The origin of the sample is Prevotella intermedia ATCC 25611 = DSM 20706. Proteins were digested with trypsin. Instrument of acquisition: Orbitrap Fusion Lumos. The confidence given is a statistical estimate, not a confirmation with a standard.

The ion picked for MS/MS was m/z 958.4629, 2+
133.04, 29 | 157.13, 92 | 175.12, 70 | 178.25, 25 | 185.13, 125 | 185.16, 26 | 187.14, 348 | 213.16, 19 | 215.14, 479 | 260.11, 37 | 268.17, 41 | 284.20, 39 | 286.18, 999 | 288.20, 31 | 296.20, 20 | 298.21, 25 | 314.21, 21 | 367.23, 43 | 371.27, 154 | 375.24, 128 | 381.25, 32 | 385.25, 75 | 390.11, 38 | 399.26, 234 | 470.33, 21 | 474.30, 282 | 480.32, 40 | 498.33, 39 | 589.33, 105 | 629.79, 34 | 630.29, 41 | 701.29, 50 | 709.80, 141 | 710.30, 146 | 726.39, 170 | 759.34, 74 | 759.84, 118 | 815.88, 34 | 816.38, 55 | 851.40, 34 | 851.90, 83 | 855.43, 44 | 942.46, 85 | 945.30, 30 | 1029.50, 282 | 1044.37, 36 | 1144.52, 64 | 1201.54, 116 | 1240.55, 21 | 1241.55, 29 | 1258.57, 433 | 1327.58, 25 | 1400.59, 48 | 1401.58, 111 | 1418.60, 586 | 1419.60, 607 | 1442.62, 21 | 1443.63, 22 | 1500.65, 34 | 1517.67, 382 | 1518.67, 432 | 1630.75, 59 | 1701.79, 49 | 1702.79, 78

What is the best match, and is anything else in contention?
TIAIVC(+57.02)GGDSSEHDVSLR
Probability correct: 0.99

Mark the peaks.
133.04,imm. C(cam)
157.13,internal IA-CO
175.12,y1
185.13,internal IA
185.16,internal IV-CO
187.14,a2
213.16,internal IV
215.14,b2
260.11,internal VC(+57.02)
268.17,b3-H2O
284.20,internal AIV
286.18,b3
288.20,y2
298.21,internal IAI
371.27,a4
375.24,y3
381.25,b4-H2O
390.11,internal C(+57.02)GGD
399.26,b4
470.33,a5
474.30,y4
480.32,b5-H2O
498.33,b5
589.33,y5
629.79,y12 2+
630.29,y12 2+ iso1
701.29,y13-NH3 2+
709.80,y13 2+
710.30,y13 2+ iso1
726.39,y6
759.34,y14 2+
759.84,y14 2+ iso1
815.88,y15 2+
816.38,y15 2+ iso1
851.40,y16 2+
855.43,y7
942.46,y8
1029.50,y9
1144.52,y10
1201.54,y11
1240.55,y12-H2O
1241.55,y12-NH3
1258.57,y12
1400.59,y13-H2O
1401.58,y13-NH3
1418.60,y13
1419.60,y13 iso1
1442.62,b14
1443.63,b14 iso1
1500.65,y14-NH3
1517.67,y14
1518.67,y14 iso1
1630.75,y15
1701.79,y16
1702.79,y16 iso1